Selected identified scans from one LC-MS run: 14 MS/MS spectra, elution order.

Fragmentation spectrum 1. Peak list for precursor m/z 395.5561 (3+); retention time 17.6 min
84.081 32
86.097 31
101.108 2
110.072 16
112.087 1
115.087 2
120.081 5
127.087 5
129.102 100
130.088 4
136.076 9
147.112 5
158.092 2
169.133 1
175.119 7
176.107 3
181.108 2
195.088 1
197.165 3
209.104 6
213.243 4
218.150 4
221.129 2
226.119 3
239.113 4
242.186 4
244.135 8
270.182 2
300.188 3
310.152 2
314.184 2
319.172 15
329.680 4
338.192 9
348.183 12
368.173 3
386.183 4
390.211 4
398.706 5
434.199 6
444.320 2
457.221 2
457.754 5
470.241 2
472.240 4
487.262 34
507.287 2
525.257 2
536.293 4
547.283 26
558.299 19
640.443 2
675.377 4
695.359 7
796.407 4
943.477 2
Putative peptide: LKFTHAPQSR (almost certain)
Formula: C53H85N17O14 | Backbone bonds with an ion: 8 of 9 | Residues whose order the peaks leave open: Q8-S9
Peaks accounted for: 487.262 y4, 84.081 imm K-NH3, 86.097 imm L/I, 558.299 y5, 110.072 imm H, 348.183 y6^2, 244.135 y4^2, 175.119 y1, 695.359 y6, 398.706 y7^2, 120.081 imm F, 386.183 internal FTH, 472.240 y8^2, 390.211 y3, 242.186 b2, 796.407 y7, 536.293 y9^2, 368.173 internal FTH-H2O, 314.184 b5^2, 943.477 y8, 310.152 internal THA, 101.108 imm K, 457.221 internal FTHA, 158.092 y1-NH3, 112.087 imm R-NH3

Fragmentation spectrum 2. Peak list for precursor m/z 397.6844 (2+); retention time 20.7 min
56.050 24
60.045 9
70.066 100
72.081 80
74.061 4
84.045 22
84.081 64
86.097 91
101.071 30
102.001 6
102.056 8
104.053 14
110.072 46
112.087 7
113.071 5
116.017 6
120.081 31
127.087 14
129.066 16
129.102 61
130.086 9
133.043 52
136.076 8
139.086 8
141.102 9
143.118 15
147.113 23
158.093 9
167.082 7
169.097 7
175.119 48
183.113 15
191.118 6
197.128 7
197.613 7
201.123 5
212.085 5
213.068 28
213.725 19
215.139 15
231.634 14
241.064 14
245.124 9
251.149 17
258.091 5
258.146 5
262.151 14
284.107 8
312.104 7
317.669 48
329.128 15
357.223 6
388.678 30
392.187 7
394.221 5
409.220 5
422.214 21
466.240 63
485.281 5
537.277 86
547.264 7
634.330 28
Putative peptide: C[+57.0215]PAGFSR (almost certain)
Formula: C33H51N11O10S | Backbone bonds with an ion: 6 of 6 | Residues whose order the peaks leave open: none
Peaks accounted for: 70.066 imm P, 537.277 y5, 466.240 y4, 133.043 a1, 317.669 y6^2, 175.119 y1, 120.081 imm F, 101.071 internal AG-CO, 388.678 precursor-H2O^2, 634.330 y6, 129.066 internal AG, 329.128 b3, 262.151 y2, 60.045 imm S, 141.102 internal PA-CO, 158.093 y1-NH3, 245.124 y2-NH3, 112.087 imm R-NH3, 169.097 internal PA, 409.220 y3, 258.091 b2

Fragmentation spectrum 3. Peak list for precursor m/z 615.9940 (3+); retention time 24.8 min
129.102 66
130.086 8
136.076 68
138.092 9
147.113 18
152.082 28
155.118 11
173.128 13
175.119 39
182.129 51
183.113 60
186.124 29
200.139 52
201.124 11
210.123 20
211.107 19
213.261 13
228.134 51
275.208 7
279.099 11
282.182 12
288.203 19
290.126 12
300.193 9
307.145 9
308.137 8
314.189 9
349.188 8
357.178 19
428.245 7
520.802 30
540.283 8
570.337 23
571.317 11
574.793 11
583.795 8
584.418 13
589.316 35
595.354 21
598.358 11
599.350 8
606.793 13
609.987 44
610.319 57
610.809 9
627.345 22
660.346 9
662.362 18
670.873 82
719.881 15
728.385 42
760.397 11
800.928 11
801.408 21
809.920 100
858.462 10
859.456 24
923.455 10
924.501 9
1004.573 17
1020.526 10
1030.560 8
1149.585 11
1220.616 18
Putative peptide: VQVSLVAEDSTKPHAHK (highly likely)
Formula: C80H132N24O26 | Backbone bonds with an ion: 8 of 16 | Residues whose order the peaks leave open: V1-Q2, S4-L5, D9-K12, P13-H16
Peaks accounted for: 809.920 y15^2, 129.102 y1-H2O, 610.319 precursor-NH3^3, 200.139 a2, 228.134 b2, 609.987 precursor-H2O^3, 589.316 y5, 801.408 y15-NH3^2, 210.123 b2-H2O, 211.107 b2-NH3, 147.113 y1, 1220.616 y11, 282.182 internal VSL-H2O, 760.397 y14^2, 1149.585 y10, 800.928 y15-H2O^2, 1020.526 y9, 660.346 y12^2, 610.809 y11^2, 300.193 internal VSL, 130.086 y1-NH3

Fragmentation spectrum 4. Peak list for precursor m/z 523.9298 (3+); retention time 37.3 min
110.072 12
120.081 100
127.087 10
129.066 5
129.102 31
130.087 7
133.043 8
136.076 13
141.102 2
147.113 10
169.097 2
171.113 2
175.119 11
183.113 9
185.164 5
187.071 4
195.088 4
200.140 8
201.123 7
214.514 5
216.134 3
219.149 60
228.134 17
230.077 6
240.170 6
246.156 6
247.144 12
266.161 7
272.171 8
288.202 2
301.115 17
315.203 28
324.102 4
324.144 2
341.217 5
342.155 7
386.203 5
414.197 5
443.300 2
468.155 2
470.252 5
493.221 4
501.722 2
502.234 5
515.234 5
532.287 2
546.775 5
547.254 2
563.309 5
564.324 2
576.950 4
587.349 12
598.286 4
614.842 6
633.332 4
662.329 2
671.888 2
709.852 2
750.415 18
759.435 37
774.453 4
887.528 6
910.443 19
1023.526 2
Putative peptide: FVADNLC[+57.0215]YGSKPAK (almost certain)
Formula: C70H108N18O21S | Backbone bonds with an ion: 8 of 13 | Residues whose order the peaks leave open: F1-V2, A3-N5, G9-S10, P12-A13
Peaks accounted for: 120.081 imm F, 219.149 a2, 129.102 y1-H2O, 315.203 y3, 910.443 y8, 750.415 y7, 301.115 internal ADN, 136.076 imm Y, 247.144 b2, 587.349 y6, 147.113 y1, 200.140 y2-H2O, 133.043 imm C(cam), 130.087 y1-NH3, 201.123 y2-NH3, 230.077 internal DN, 414.197 internal ADNL, 187.071 internal AD, 324.102 internal C[+57.0215]Y, 216.134 internal SK, 1023.526 y9, 171.113 internal VA, 169.097 internal PA, 468.155 internal C[+57.0215]YGS, 547.254 b5, 662.329 y12^2, 443.300 y4, 141.102 internal PA-CO
Probable second peptide in the scan: GAVIFGHKPVSITSR [z=3] - 129.066 b2, 175.119 y1, 228.134 b3, 341.217 b4, 759.435 y7, 887.528 y8

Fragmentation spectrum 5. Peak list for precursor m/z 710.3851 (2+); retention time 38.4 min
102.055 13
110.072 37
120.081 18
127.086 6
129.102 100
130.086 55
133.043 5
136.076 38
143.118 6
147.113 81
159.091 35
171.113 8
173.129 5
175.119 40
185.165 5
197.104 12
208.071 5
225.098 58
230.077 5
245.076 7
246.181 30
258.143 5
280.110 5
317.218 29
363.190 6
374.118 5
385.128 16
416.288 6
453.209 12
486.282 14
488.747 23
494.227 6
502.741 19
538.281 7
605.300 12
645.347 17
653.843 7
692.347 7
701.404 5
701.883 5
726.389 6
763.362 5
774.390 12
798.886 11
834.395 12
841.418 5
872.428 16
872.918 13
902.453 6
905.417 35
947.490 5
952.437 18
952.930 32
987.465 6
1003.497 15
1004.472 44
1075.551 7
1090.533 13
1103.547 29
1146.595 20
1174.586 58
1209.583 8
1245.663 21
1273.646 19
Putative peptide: LGYDGRQDVVAVK (highly likely)
Formula: C62H102N18O20 | Backbone bonds with an ion: 8 of 12 | Residues whose order the peaks leave open: Y3-D4, G5-D8
Peaks accounted for: 129.102 y1-H2O, 147.113 y1, 1174.586 b11, 130.086 y1-NH3, 1004.472 b9, 136.076 imm Y, 905.417 b8, 246.181 y2, 1103.547 b10, 317.218 y3, 1245.663 a12, 1146.595 a11, 502.741 b9^2, 1273.646 b12, 486.282 y9^2, 453.209 b8^2, 171.113 b2, 1075.551 a10, 653.843 y12^2, 143.118 a2, 987.465 b9-NH3, 416.288 y4, 494.227 b9-NH3^2

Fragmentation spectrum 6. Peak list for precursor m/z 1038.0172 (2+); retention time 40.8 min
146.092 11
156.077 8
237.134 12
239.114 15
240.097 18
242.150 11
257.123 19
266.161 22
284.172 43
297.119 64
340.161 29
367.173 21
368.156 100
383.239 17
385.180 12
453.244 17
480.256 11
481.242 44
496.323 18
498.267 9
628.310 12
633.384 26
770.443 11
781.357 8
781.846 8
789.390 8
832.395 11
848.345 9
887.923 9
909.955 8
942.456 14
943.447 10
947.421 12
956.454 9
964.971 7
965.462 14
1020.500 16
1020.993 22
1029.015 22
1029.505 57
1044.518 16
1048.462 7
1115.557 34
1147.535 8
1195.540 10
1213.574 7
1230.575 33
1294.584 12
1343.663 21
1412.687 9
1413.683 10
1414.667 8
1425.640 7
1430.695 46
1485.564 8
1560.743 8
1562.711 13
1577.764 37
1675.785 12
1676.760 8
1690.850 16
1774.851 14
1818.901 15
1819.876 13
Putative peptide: QQGALFSLDAC[+57.0215]NHHLVHK (almost certain)
Formula: C90H139N29O26S | Backbone bonds with an ion: 14 of 17 | Residues whose order the peaks leave open: G3-A4, C11-N12
Peaks accounted for: 368.156 b4-NH3, 297.119 b3-NH3, 1029.505 precursor-NH3^2, 1430.695 y12, 481.242 b5-NH3, 284.172 y2, 1577.764 y13, 1115.557 y9, 1230.575 y10, 633.384 y5, 266.161 y2-H2O, 1029.015 precursor-H2O^2, 1343.663 y11, 367.173 b4-H2O, 257.123 b2, 496.323 y4, 240.097 b2-NH3, 383.239 y3, 1044.518 y8, 1690.850 y14, 1818.901 y16, 239.114 b2-H2O, 1774.851 b16-NH3, 942.456 b9-H2O, 965.462 y17-NH3^2, 1675.785 b15-NH3, 237.134 internal VH, 628.310 b6-NH3, 385.180 b4, 770.443 y6, 480.256 b5-H2O, 242.150 internal GAL, 1413.683 y12-NH3, 943.447 b9-NH3, 1412.687 y12-H2O, 887.923 b16-NH3^2, 956.454 b17-NH3^2, 498.267 b5, 909.955 y16^2, 781.846 b14-NH3^2, 789.390 y13^2, 1560.743 y13-NH3, 781.357 b14-H2O^2, 964.971 b17^2, 1425.640 b13-NH3

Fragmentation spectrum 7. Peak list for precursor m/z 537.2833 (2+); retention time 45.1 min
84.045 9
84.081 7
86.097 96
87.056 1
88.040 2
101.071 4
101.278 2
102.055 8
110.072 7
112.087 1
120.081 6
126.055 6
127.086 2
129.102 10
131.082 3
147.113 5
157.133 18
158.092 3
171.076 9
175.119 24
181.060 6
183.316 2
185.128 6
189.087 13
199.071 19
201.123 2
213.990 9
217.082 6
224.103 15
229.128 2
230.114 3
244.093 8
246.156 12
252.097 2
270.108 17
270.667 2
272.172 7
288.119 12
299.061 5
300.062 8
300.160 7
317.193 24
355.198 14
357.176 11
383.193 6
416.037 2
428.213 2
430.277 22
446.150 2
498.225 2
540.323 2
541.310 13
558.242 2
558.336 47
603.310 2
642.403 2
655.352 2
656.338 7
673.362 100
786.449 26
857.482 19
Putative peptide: ESAIDQLAAR (almost certain)
Formula: C44H76N14O17 | Backbone bonds with an ion: 8 of 9 | Residues whose order the peaks leave open: E1-S2
Peaks accounted for: 673.362 y6, 86.097 imm L/I, 558.336 y5, 786.449 y7, 175.119 y1, 317.193 y3, 430.277 y4, 857.482 y8, 199.071 b2-H2O, 157.133 internal AI-CO, 270.108 b3-H2O, 541.310 y5-NH3, 189.087 a2, 246.156 y2, 288.119 b3, 357.176 internal IDQ, 84.045 imm E-H2O, 244.093 internal DQ, 102.055 a1, 656.338 y6-NH3, 217.082 b2, 185.128 internal AI, 383.193 b4-H2O, 101.071 imm Q, 158.092 y1-NH3, 655.352 y6-H2O, 88.040 imm D, 498.225 b5-H2O, 229.128 y2-NH3, 428.213 internal AIDQ, 112.087 imm R-NH3

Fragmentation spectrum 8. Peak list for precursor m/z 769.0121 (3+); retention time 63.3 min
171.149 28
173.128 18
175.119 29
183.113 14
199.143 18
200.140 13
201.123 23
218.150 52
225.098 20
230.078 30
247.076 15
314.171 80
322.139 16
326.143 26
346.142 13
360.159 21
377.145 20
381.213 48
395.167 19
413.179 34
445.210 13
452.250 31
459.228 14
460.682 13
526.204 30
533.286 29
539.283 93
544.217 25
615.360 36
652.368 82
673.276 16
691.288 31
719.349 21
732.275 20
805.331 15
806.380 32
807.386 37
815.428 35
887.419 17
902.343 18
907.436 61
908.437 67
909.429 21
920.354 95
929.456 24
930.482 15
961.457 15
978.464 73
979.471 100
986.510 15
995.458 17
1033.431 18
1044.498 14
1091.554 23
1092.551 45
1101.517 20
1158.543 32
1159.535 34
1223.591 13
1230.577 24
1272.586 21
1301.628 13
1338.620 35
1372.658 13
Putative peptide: TSHSMFGGDLNGGDNYLSAYAK (almost certain)
Formula: C99H145N27O35S | Backbone bonds with an ion: 16 of 21 | Residues whose order the peaks leave open: T1-H3, D14-N15, A21-K22
Peaks accounted for: 920.354 b9, 539.283 y5, 652.368 y6, 218.150 y2, 381.213 y3, 815.428 y7, 413.179 b4, 1158.543 y11, 691.288 b6, 452.250 y4, 230.078 internal DN, 526.204 b5-H2O, 326.143 b3, 544.217 b5, 201.123 y2-NH3, 1272.586 y12, 377.145 internal FGGD, 1101.517 y10, 225.098 internal SH, 395.167 b4-H2O, 1033.431 b10, 902.343 b9-H2O, 322.139 internal SAY, 673.276 b6-H2O, 805.331 b8, 1044.498 y9, 460.682 b9^2, 200.140 y2-H2O, 346.142 b6^2
Probable second peptide in the scan: VVDMLATSADVVC[+57.0215]R [z=2] - 175.119 y1, 199.143 b2, 314.171 b3, 445.210 b4, 533.286 y4, 719.349 y6, 806.380 y7, 978.464 y9, 1091.554 y10

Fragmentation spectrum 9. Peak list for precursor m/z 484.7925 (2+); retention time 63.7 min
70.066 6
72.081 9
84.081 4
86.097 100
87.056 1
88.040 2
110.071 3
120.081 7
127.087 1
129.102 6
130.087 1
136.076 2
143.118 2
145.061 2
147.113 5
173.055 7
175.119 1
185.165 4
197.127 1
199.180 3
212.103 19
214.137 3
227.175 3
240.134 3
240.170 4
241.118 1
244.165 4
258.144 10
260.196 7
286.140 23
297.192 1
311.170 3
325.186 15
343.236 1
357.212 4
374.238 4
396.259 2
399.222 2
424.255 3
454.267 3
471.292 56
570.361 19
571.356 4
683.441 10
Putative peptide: DGLLVPNIK (almost certain)
Formula: C44H77N11O13 | Backbone bonds with an ion: 7 of 8 | Residues whose order the peaks leave open: D1-G2
Peaks accounted for: 86.097 imm L/I, 471.292 y4, 286.140 b3, 212.103 internal PN, 570.361 y5, 325.186 internal PNI, 683.441 y6, 258.144 a3, 72.081 imm V, 173.055 b2, 260.196 y2, 70.066 imm P, 129.102 y1-H2O, 147.113 y1, 84.081 imm K-NH3, 374.238 y3, 357.212 y3-NH3, 199.180 internal LL-CO, 311.170 internal VPN, 454.267 y4-NH3, 227.175 internal LL, 424.255 internal LVPN, 399.222 b4, 88.040 a1, 145.061 a2, 130.087 y1-NH3, 87.056 imm N, 197.127 internal VP

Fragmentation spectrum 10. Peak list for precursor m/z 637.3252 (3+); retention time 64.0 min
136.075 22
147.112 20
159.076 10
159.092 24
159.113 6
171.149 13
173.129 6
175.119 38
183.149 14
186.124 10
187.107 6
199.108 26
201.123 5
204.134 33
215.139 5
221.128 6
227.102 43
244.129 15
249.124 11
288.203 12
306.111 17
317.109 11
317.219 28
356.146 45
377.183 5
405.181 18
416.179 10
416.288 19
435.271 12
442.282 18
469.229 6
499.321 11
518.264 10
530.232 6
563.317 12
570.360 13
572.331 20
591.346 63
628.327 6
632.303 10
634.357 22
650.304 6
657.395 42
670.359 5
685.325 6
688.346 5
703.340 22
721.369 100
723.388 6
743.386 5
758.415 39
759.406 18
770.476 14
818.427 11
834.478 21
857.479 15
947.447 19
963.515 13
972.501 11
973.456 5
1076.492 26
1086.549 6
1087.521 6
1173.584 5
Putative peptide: GTDKTFAPEEISAM[+15.9949]VLGK (almost certain)
Formula: C83H136N20O29S | Backbone bonds with an ion: 10 of 17 | Residues whose order the peaks leave open: G1-T2, D3-F6, A7-E9, I11-S12
Peaks accounted for: 356.146 internal PEE, 657.395 y7-CH4SO, 204.134 y2, 317.219 y3, 1076.492 b10, 634.357 y6, 703.340 b7-H2O, 834.478 y8, 147.112 y1, 416.288 y4, 947.447 b9, 405.181 internal SAM[+15.9949]V, 306.111 internal SAM[+15.9949], 770.476 y8-CH4SO, 963.515 y9, 570.360 y6-CH4SO, 563.317 y5, 499.321 y5-CH4SO, 632.303 b6-H2O, 159.076 b2, 186.124 y2-H2O, 187.107 y2-NH3, 469.229 internal PEEI, 530.232 b10-NH3^2, 650.304 b6, 159.113 y3^2
Probable second peptide in the scan: VSNDVWHFLR [z=2] - 175.119 y1, 288.203 y2, 416.179 b4, 435.271 y3, 572.331 y4, 857.479 y6, 972.501 y7, 1086.549 y8, 1173.584 y9

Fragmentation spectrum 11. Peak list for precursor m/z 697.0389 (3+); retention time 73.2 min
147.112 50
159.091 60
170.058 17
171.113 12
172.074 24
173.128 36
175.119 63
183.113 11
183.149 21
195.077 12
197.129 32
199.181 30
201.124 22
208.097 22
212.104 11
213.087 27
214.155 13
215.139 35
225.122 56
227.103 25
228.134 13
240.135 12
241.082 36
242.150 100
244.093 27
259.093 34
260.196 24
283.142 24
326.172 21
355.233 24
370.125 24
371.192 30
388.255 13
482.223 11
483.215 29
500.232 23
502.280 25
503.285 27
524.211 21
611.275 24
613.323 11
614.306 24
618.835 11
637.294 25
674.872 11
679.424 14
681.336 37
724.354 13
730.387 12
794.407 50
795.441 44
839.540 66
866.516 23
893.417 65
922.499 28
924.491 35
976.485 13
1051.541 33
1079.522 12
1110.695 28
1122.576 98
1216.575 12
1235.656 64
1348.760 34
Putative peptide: LQEELQLLAEKYQDQLK (highly likely)
Formula: C93H153N23O31 | Backbone bonds with an ion: 14 of 16 | Residues whose order the peaks leave open: L1-Q2, Y12-Q13
Peaks accounted for: 242.150 b2, 1122.576 y9, 1235.656 y10, 225.122 b2-NH3, 147.112 y1, 794.407 y6, 795.441 y13^2, 241.082 internal EE-H2O, 924.491 y15^2, 1348.760 y11, 259.093 internal EE, 1051.541 y8, 371.192 b3, 483.215 b4-NH3, 922.499 y7, 244.093 internal QD, 503.285 y4, 260.196 y2, 355.233 internal LQL, 614.306 y5-NH3, 500.232 b4, 724.354 b6-NH3, 214.155 a2, 388.255 y3, 730.387 y12-NH3^2, 613.323 b5, 674.872 y11^2, 482.223 b4-H2O

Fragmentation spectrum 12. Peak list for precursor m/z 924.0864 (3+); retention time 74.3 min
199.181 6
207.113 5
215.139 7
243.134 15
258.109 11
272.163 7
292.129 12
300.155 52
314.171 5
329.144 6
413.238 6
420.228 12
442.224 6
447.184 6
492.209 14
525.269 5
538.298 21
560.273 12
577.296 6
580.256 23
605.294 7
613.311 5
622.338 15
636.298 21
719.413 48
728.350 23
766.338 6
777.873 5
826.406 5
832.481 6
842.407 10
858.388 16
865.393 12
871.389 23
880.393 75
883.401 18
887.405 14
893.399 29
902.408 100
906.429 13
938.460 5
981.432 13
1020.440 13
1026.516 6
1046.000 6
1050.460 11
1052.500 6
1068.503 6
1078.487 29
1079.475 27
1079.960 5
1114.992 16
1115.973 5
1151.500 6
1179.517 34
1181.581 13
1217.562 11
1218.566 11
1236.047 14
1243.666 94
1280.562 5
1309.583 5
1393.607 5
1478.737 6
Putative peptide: DAIIEAYNDVRSDETPTNWC[+57.0215]C[+57.0215]LK (almost certain)
Formula: C117H180N32O42S2 | Backbone bonds with an ion: 12 of 22 | Residues whose order the peaks leave open: D1-I3, Y7-D9, V10-E14, C21-K23
Peaks accounted for: 880.393 y6, 300.155 b3, 1179.517 y9, 1078.487 y8, 1079.475 y17^2, 580.256 y4, 883.401 y14^2, 1114.992 y18^2, 1236.047 y20^2, 492.209 internal YNDV, 981.432 y7, 420.228 y3, 272.163 a3, 766.338 y5, 413.238 b4, 329.144 internal NDV, 314.171 internal IEA, 613.311 b6

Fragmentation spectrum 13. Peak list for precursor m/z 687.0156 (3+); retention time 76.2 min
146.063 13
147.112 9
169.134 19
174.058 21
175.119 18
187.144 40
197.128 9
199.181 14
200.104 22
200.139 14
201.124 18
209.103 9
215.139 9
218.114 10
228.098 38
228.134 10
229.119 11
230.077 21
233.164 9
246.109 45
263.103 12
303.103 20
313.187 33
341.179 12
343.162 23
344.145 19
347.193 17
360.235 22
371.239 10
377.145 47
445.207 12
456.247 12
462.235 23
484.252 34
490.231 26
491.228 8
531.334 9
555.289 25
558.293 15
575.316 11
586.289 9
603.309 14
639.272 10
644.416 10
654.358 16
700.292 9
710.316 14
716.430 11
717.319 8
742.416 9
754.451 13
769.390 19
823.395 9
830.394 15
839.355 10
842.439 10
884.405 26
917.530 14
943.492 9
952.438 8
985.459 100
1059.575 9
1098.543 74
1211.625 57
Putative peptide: SGTIFDNILITDDVAHAEK (almost certain)
Formula: C90H143N23O32 | Backbone bonds with an ion: 11 of 18 | Residues whose order the peaks leave open: S1-T3, I4-I8, A17-E18
Peaks accounted for: 985.459 y9, 1098.543 y10, 1211.625 y11, 377.145 internal FDN, 246.109 b3, 187.144 internal TI-CO, 228.098 b3-H2O, 484.252 y4, 884.405 y8, 490.231 internal IFDN, 555.289 y5, 343.162 internal DNI, 230.077 internal DN, 769.390 y7, 347.193 y3, 654.358 y6, 200.139 internal NI-CO, 341.179 b4-H2O, 456.247 internal DNIL, 263.103 internal FD, 228.134 internal NI, 218.114 a3, 147.112 y1, 209.103 internal AH, 215.139 internal TI, 943.492 b9-H2O, 197.128 internal TI-H2O, 717.319 b7-H2O

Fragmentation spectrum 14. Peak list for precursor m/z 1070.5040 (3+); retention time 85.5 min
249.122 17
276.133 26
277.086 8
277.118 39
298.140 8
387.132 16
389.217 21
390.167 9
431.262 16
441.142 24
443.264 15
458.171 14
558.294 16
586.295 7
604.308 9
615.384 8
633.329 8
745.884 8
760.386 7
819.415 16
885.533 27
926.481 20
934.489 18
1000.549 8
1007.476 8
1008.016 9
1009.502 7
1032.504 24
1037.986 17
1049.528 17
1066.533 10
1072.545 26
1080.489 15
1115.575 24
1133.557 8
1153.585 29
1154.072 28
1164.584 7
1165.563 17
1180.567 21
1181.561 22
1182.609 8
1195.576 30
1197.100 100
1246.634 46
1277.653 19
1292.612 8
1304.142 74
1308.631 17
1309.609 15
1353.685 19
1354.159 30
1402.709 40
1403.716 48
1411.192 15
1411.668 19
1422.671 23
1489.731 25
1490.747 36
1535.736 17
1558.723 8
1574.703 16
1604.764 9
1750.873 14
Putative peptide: GGNC[+57.0215]DVDVSYQYLTFFLDDDERLAQIR (almost certain)
Formula: C140H209N37O48S | Backbone bonds with an ion: 13 of 26 | Residues whose order the peaks leave open: G1-C4, Y10-Q11, L13-T14, F16-D18, E21-R27
Peaks accounted for: 1197.100 y19^2, 1304.142 y21^2, 1246.634 y20^2, 1490.747 y12, 1153.585 y18^2, 885.533 y7, 1115.575 y9, 926.481 y15^2, 1353.685 y22^2, 558.294 y9^2, 819.415 y13^2, 1411.192 y23^2, 443.264 y7^2, 1008.016 y16^2, 745.884 y12^2, 1000.549 y8

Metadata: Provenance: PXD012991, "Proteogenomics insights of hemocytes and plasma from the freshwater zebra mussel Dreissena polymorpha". This sample is of Dreissena polymorpha origin. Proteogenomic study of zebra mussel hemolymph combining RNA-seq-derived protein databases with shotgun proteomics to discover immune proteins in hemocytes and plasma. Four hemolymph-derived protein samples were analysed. The proteins were cleaved with trypsin. Instrument: Q Exactive.